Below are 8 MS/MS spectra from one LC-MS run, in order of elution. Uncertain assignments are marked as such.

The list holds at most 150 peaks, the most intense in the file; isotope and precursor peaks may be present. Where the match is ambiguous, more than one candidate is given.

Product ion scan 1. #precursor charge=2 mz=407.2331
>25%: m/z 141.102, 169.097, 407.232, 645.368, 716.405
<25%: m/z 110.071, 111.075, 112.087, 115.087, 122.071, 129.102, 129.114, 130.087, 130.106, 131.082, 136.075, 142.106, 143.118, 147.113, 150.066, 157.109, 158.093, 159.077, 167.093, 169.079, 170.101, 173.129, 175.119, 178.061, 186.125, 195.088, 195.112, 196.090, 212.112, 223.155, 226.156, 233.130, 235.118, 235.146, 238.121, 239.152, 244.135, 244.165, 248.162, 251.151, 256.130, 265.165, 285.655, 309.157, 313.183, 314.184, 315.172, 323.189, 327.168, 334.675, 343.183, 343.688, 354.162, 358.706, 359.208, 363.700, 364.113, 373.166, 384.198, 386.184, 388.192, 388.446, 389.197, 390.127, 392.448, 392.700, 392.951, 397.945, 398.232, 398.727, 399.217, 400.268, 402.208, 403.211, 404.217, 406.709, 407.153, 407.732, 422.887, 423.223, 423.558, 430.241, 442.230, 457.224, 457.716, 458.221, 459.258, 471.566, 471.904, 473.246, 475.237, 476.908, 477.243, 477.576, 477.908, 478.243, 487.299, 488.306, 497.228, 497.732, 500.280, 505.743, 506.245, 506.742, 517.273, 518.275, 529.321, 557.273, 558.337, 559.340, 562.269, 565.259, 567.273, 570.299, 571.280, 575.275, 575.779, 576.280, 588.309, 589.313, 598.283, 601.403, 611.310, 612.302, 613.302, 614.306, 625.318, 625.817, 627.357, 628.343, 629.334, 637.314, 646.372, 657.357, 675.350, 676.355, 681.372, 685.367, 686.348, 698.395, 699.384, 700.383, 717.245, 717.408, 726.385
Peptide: PASASRPK
Confidence: confident, 99%
Could also be: none
Modified residues: none | Calculated mass: 812.4505 Da
Identified fragments: imm(R-17) at 112.087; y1-18 at 129.102; imm(R) at 129.114; y1-17 at 130.087; y1-18 iso1 at 130.106; AS-28 internal at 131.082; a2 at 141.102; a2 iso1 at 142.106; y1 at 147.113; AS internal at 159.077; b2 at 169.097; b2 iso1 at 170.101; y2-18 at 226.156; y4-18^2 at 235.146; b3-18 at 238.121; y2 at 244.165; b3 at 256.130; b6^2 at 285.655; b4-18 at 309.157; y6-18^2 at 314.184; y6^2 at 323.189; b4 at 327.168; y7^2 at 358.706; y7^2 iso1 at 359.208; precursor-18^2 at 398.232; y3 at 400.268; SASR internal at 402.208; SASR internal iso1 at 403.211; SASR internal iso2 at 404.217; precursor^2 at 407.232; precursor^2 iso1 at 407.732; y4 at 487.299; y4 iso1 at 488.306; y5 at 558.337; y5 iso1 at 559.340; b6 at 570.299; y6-18 at 627.357; y6-17 at 628.343; y6 at 645.368; y6 iso1 at 646.372; y7-18 at 698.395; y7-17 at 699.384; y7-17 iso1 at 700.383; y7 at 716.405; y7 iso1 at 717.408

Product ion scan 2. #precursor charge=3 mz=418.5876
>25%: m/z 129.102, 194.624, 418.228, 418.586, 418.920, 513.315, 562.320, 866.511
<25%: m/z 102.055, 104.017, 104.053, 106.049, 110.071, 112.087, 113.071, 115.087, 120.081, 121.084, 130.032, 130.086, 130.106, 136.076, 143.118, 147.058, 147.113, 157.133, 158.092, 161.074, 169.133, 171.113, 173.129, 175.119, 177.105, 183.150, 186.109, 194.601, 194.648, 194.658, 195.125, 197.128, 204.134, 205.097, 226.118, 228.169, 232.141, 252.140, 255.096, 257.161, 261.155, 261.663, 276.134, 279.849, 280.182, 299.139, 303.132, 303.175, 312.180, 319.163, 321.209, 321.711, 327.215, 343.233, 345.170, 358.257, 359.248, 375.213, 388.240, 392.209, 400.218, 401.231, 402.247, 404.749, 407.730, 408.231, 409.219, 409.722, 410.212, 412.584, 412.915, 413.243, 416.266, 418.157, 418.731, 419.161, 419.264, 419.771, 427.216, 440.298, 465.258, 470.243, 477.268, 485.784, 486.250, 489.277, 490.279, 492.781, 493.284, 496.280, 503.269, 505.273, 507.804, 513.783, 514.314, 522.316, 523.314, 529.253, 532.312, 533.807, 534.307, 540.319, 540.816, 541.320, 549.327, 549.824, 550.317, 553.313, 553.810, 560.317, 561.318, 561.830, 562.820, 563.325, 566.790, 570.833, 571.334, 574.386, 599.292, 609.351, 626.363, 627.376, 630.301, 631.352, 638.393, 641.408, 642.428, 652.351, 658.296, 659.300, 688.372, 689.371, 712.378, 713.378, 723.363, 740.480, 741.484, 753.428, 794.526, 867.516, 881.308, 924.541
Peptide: IGIRPTIDGRR
Confidence: confident, 99%
Could also be: none
Modified residues: none | Calculated mass: 1252.7364 Da
Identified fragments: imm(R-17) at 112.087; a2 at 143.118; y1-17 at 158.092; b2 at 171.113; y1 at 175.119; y3-17^2 at 186.109; y3^2 at 194.624; y3^2 iso1 at 195.125; y4^2 at 252.140; GIR internal at 327.215; y3 at 388.240; y7^2 at 407.730; y7^2 iso1 at 408.231; precursor-18^3 at 412.584; precursor-17^3 at 412.915; precursor^3 at 418.586; precursor^3 iso1 at 418.920; PTID internal at 427.216; b4 at 440.298; y8-17^2 at 477.268; y8^2 at 485.784; y4 at 503.269; y9-17^2 at 533.807; y9-17^2 iso1 at 534.307; b10^2 at 540.319; y10-18^2 at 561.830; y10-17^2 at 562.320; y10-17^2 iso1 at 562.820; y10-17^2 iso2 at 563.325; y10^2 at 570.833; y10^2 iso1 at 571.334; precursor^2 at 627.376; b6 at 638.393; b8 at 866.511; b8 iso1 at 867.516

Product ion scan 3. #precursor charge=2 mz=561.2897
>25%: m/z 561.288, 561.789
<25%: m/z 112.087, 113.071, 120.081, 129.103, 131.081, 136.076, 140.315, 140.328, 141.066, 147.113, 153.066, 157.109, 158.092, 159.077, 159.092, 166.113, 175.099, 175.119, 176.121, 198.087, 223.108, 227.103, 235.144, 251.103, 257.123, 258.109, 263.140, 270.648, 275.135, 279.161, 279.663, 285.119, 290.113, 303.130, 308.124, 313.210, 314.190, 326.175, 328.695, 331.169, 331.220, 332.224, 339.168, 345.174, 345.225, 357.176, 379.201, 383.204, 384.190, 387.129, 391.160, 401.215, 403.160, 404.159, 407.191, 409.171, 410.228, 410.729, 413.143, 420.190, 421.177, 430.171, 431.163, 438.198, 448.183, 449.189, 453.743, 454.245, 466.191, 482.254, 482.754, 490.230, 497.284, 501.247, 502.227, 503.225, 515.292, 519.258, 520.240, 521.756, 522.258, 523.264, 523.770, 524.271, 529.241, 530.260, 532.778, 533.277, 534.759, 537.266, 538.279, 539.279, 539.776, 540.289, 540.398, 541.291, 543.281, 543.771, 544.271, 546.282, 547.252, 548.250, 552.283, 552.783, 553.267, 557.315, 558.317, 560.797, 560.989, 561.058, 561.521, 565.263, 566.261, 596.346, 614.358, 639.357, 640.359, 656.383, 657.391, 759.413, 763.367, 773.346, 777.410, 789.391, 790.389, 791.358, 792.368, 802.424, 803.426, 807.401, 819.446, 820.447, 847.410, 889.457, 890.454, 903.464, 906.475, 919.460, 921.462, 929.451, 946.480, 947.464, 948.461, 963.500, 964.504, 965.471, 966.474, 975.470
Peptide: GTGSYVPERR
Confidence: confident, 99%
Could also be: none
Modified residues: none | Calculated mass: 1120.5625 Da
Identified fragments: imm(R-17) at 112.087; a2 at 131.081; imm(Y) at 136.076; b2-18 at 141.066; y1-18 at 157.109; y1-17 at 158.092; b2 at 159.077; y1 at 175.119; y1 iso1 at 176.121; b3-18 at 198.087; SY-28 internal at 223.108; PE internal at 227.103; YV-28 internal at 235.144; SY internal at 251.103; YV internal at 263.140; a4 at 275.135; b4-18 at 285.119; GSY-18 internal at 290.113; b4 at 303.130; GSY internal at 308.124; y2-18 at 313.210; y2-17 at 314.190; y5^2 at 328.695; y2 at 331.220; y2 iso1 at 332.224; PER internal at 383.204; GSYV internal at 407.191; TGSY internal at 409.171; y6^2 at 410.228; y6^2 iso1 at 410.729; a5 at 438.198; b5-18 at 448.183; b5-18 iso1 at 449.189; y7^2 at 453.743; y7^2 iso1 at 454.245; b5 at 466.191; y8^2 at 482.254; y8^2 iso1 at 482.754; y9-18^2 at 523.770; y9-18^2 iso1 at 524.271; y9^2 at 532.778; y9^2 iso1 at 533.277; a6 at 537.266; y4-17 at 540.289; y4-17 iso1 at 541.291; b6-18 at 547.252; precursor-18^2 at 552.283; precursor-18^2 iso1 at 552.783; y4 at 557.315; y4 iso1 at 558.317; precursor^2 at 561.288; precursor^2 iso1 at 561.789; b6 at 565.263; y5-17 at 639.357; y5-17 iso1 at 640.359; y5 at 656.383; y5 iso1 at 657.391; a8 at 763.367; b8-18 at 773.346; b8 at 791.358; b8 iso1 at 792.368; y6-17 at 802.424; y6-17 iso1 at 803.426; y6 at 819.446; y6 iso1 at 820.447; y7-17 at 889.457; y7-17 iso1 at 890.454; y7 at 906.475; a9 at 919.460; b9-18 at 929.451; y8-17 at 946.480; b9 at 947.464; b9 iso1 at 948.461; y8 at 963.500; y8 iso1 at 964.504

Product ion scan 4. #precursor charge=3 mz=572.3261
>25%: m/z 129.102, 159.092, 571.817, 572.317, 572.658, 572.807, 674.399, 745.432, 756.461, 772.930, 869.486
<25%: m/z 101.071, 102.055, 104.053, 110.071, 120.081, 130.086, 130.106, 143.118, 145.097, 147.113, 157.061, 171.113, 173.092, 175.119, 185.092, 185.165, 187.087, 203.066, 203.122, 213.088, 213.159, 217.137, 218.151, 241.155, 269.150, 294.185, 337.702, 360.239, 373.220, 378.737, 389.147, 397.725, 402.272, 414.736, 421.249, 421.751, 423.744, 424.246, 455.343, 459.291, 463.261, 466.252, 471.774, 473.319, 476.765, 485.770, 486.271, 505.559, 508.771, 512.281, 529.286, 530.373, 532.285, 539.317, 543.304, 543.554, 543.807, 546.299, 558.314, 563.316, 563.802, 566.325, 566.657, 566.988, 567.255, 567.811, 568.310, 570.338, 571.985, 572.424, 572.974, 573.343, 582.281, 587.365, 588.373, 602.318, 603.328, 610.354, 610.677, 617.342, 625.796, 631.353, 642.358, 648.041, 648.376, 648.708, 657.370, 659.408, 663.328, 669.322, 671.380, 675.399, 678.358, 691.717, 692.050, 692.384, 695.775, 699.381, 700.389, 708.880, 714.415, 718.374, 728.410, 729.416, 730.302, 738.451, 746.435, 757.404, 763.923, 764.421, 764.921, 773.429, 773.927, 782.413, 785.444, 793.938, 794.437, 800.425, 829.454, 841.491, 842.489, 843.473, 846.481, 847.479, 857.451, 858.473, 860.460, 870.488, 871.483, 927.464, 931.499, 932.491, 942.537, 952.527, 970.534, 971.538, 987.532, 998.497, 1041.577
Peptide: unknown

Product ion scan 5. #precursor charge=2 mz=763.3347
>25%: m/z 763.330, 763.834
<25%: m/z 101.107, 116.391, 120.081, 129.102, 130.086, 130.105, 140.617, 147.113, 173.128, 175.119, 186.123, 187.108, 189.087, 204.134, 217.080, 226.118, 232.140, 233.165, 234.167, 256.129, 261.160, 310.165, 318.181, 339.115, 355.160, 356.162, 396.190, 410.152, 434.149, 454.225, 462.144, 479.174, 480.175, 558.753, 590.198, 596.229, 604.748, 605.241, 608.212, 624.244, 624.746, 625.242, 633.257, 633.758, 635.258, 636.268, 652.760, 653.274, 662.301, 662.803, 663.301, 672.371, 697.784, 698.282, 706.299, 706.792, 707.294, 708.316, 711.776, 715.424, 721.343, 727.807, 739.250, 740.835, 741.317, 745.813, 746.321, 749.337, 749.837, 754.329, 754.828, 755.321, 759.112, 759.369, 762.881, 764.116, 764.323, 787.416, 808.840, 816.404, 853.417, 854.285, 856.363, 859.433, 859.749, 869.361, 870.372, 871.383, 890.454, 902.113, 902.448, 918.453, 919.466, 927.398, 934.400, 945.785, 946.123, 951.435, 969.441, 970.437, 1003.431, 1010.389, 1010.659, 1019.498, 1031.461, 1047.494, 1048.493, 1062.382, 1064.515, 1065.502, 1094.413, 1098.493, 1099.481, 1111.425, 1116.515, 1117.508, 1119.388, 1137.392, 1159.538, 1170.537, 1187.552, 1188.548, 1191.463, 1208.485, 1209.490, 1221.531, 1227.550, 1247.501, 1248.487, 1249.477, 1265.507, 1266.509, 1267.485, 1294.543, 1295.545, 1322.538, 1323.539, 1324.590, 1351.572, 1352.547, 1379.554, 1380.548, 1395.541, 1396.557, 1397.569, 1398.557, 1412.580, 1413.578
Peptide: IFGPTRDM(+15.99)E(-18.01)CACGK
Confidence: possible, 55%
Could also be: IFGPTRDM(+15.99)E(-18.01)ACCGK, unlikely, 30%; something unlisted, unlikely, 15%
Identified fragments (first sequence): imm(K) at 101.107; imm(F) at 120.081; y1-18 at 129.102; y1-17 at 130.086; y1-18 iso1 at 130.105; y1 at 147.113; y2-18 at 186.123; y2-17 at 187.108; y2 at 204.134; a2 at 233.165; a2 iso1 at 234.167; GPT internal at 256.129; b2 at 261.160; b3 at 318.181; y11-17^2 at 596.229; y11^2 at 604.748; y12-17^2 at 624.746; y12-17^2 iso1 at 625.242; y12^2 at 633.257; y12^2 iso1 at 633.758; b12-18^2 at 652.760; y13-18^2 at 697.784; y13-17^2 at 698.282; y13^2 at 706.792; y13^2 iso1 at 707.294; y7 at 739.250; precursor-18^2 at 754.329; precursor-18^2 iso1 at 754.828; precursor^2 at 763.330; precursor^2 iso1 at 763.834; b7 at 787.416; y8 at 854.285; y9 at 1010.389; y10-17 at 1094.413; y10 at 1111.425; y11-17 at 1191.463; y11 at 1208.485; y11 iso1 at 1209.490; y12-18 at 1247.501; y12-17 at 1248.487; y12 at 1265.507; y12 iso1 at 1266.509; a12 at 1294.543; a12 iso1 at 1295.545; b12 at 1322.538; b12 iso1 at 1323.539; b13 at 1379.554; b13 iso1 at 1380.548; y13-17 at 1395.541; y13 at 1412.580; y13 iso1 at 1413.578

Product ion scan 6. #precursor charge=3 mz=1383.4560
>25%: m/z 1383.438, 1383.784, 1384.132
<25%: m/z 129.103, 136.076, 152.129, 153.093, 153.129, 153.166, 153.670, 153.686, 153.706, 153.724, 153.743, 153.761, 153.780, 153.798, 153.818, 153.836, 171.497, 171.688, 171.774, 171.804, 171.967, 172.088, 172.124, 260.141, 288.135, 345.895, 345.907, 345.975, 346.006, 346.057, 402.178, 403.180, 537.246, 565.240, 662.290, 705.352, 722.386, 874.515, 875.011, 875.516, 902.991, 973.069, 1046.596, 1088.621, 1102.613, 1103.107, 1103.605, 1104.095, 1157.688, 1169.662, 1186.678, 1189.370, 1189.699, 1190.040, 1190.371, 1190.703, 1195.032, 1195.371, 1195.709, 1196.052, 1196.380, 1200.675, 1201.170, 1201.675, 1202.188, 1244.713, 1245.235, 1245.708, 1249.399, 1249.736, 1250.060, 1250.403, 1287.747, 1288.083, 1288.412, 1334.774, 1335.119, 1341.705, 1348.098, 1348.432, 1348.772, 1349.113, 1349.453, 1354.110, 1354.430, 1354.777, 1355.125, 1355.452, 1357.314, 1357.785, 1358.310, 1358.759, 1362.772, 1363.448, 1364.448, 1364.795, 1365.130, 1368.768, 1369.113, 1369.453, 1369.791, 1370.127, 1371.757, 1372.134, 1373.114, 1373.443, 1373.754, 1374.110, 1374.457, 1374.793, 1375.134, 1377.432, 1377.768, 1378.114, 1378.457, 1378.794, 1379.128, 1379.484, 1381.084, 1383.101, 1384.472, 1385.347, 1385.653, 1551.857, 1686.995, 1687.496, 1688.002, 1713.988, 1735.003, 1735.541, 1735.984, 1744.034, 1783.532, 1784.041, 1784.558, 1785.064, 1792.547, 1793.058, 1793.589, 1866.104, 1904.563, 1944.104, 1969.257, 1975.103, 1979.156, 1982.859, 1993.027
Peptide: TWNYPPPPVIIRPQPPPPRPVPPSPIPLPVKPSLYRS isolated at M+1
Confidence: unlikely, 30%
Could also be: something unlisted, likely, 70%
Identified fragments: imm(Y) at 136.076; a2 at 260.141; b2 at 288.135; b3 at 402.178; b3 iso1 at 403.180; a4 at 537.246; b4 at 565.240; b5 at 662.290; y6-17 at 705.352; y6 at 722.386; y16^2 at 874.515; y16^2 iso1 at 875.011; y16^2 iso2 at 875.516; y9 at 1046.596; b19^2 at 1102.613; b19^2 iso1 at 1103.107; b19^2 iso2 at 1103.605; b21^2 at 1200.675; b21^2 iso1 at 1201.170; b21^2 iso2 at 1201.675; y23^2 at 1244.713; y34^3 at 1249.399; y34^3 iso1 at 1249.736; y34^3 iso2 at 1250.060; y34^3 iso3 at 1250.403; precursor-17^3 at 1377.432; precursor-17^3 iso1 at 1377.768; precursor-17^3 iso2 at 1378.114; precursor-17^3 iso3 at 1378.457; y32-17^2 at 1735.003; y33-17^2 at 1783.532; y33-17^2 iso1 at 1784.041; y33-17^2 iso2 at 1784.558; y33-17^2 iso3 at 1785.064

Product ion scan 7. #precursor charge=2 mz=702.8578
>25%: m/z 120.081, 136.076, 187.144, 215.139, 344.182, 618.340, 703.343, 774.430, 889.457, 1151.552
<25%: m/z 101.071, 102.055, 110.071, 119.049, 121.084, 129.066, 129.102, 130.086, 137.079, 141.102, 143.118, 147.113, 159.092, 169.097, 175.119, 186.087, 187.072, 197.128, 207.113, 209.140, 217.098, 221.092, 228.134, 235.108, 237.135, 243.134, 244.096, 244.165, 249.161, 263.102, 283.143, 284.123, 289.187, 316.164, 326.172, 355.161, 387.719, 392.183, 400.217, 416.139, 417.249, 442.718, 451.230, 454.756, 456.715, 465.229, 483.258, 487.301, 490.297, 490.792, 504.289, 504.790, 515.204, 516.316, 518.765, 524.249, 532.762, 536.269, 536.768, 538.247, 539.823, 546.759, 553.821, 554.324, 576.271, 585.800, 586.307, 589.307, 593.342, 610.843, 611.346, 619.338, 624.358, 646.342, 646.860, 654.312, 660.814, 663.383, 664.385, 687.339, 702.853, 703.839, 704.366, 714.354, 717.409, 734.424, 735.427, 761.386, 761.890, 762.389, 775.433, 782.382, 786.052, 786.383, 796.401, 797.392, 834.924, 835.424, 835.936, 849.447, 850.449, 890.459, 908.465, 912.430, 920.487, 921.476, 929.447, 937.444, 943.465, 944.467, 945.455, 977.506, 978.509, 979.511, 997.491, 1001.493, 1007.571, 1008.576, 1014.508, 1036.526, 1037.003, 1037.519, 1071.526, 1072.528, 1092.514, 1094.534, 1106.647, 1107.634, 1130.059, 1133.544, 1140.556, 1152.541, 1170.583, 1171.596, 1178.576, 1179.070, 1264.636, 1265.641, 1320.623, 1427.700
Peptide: FSVGAFGDKWYK
Confidence: likely, 70%
Could also be: something unlisted, unlikely, 30%
Identified fragments: imm(F) at 120.081; imm(F) iso1 at 121.084; y1-18 at 129.102; y1-17 at 130.086; imm(Y) at 136.076; imm(Y) iso1 at 137.079; y1 at 147.113; imm(W) at 159.092; a2 at 207.113; b2-18 at 217.098; VGA internal at 228.134; b2 at 235.108; b3-18 at 316.164; y9^2 at 536.269; y9^2 iso1 at 536.768; y10^2 at 585.800; y10^2 iso1 at 586.307; precursor^2 at 702.853; y6 at 796.401; y7 at 943.465; y7 iso1 at 944.467; y8 at 1014.508; y9 at 1071.526; y9 iso1 at 1072.528; y10 at 1170.583; y10 iso1 at 1171.596

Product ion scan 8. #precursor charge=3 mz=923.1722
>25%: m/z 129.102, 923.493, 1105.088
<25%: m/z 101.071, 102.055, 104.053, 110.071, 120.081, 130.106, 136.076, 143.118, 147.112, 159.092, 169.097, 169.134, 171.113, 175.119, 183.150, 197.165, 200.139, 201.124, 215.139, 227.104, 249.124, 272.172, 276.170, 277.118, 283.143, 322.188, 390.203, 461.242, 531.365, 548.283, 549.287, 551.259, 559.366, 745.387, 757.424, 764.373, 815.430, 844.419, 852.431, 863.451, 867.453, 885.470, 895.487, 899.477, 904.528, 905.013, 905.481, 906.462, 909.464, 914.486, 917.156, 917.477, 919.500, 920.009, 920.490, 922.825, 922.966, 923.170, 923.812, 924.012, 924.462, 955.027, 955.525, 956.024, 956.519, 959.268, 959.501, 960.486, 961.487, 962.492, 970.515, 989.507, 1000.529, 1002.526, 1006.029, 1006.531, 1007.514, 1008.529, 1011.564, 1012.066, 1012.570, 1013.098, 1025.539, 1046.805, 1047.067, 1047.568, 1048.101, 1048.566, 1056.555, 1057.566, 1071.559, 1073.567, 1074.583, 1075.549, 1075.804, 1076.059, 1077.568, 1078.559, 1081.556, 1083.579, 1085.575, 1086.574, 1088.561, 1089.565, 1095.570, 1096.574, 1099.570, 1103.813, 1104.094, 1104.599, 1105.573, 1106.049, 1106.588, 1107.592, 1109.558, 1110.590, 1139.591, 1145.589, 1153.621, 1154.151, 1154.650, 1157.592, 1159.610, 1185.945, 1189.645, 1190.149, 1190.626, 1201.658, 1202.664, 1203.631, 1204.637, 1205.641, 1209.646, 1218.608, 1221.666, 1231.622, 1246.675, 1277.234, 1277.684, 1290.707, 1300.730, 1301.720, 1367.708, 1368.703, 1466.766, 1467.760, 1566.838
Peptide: FELAVNALAPN(+0.98)IKVIAPWRDPEFR
Confidence: probable, 85%
Could also be: FELAVN(+0.98)ALAPNIKVIAPWRDPEFR, unlikely, 5%
Modified residues: deamidation on N11 | Calculated mass: 2766.4857 Da
Identified fragments (first sequence): imm(E) at 102.055; imm(F) at 120.081; imm(W) at 159.092; y1 at 175.119; a2 at 249.124; b2 at 277.118; y2 at 322.188; b3 at 390.203; b4 at 461.242; y4 at 548.283; y4 iso1 at 549.287; b7 at 745.387; y12^2 at 757.424; precursor-18^3 at 917.156; precursor-17^3 at 917.477; y15^2 at 920.009; precursor^3 at 923.170; y16^2 at 955.525; y16^2 iso1 at 956.024; y16^2 iso2 at 956.519; y18^2 at 1047.568; y19^2 at 1104.599; y20^2 at 1154.151; y20^2 iso1 at 1154.650; y21^2 at 1189.645; y21^2 iso1 at 1190.149; y11-18 at 1367.708; y11-18 iso1 at 1368.703

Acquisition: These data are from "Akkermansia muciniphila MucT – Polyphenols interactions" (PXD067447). The material is from Akkermansia muciniphila ATCC BAA-835. The sample: strain: MucT (ATCC BAA-835); material: cells; medium: basal medium; treatment: vehicle control; time: 21 h. Digestion protease: trypsin. The mass spectrometer used was Orbitrap Exploris 480, with HCD as the fragmentation method.